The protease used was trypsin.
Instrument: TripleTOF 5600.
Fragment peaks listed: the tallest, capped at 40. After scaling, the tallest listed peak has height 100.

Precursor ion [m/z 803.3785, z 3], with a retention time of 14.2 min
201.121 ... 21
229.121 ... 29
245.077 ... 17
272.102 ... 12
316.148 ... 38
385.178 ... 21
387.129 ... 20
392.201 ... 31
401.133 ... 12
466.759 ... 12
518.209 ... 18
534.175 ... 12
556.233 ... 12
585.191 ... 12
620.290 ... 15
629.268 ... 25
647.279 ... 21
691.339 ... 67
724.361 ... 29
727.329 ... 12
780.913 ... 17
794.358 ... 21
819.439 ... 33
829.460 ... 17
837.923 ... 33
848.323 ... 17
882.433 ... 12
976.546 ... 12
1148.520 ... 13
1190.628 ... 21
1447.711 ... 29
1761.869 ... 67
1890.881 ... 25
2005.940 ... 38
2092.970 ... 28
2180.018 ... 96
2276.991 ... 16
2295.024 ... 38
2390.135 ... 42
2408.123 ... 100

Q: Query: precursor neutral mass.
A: Computed: 2407.114 Da. Method: (m/z − 1.00728) × 3.

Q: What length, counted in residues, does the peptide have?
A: The peptide is 21 residues long.

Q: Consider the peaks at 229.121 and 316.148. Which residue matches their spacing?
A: Gap: 87.027 | Match: serine (S) | Residue mass: 87.032

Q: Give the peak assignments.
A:
y3: 392.201
y6: 691.339
y7: 819.439
y8 2+: 466.759
y10: 1190.628
y12: 1447.711
y12 2+: 724.361
y13 2+: 780.913
y14 2+: 837.923
y15: 1761.869
y16: 1890.881
y17: 2005.940
y18: 2092.970
y19: 2180.018
y20: 2295.024
b2: 229.121
b3: 316.148
b5: 518.209
b8: 848.323
y20-H2O: 2276.991
b4-H2O: 385.178
a2: 201.121
prec: 2408.123
int(DE): 245.077

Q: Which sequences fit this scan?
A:
1) IDSSDESNIEQEEIKAEVC[+71.0371]AK [99%]

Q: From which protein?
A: Alpha-2-macroglobulin (LOC127362163, A0A8P4KEH9), residues 230 to 250 (shared; other genes: 11).

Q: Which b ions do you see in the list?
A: b2, b3, b5 and b8.

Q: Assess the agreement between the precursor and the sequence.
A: Computed m/z 803.3760, giving +3.2 ppm error.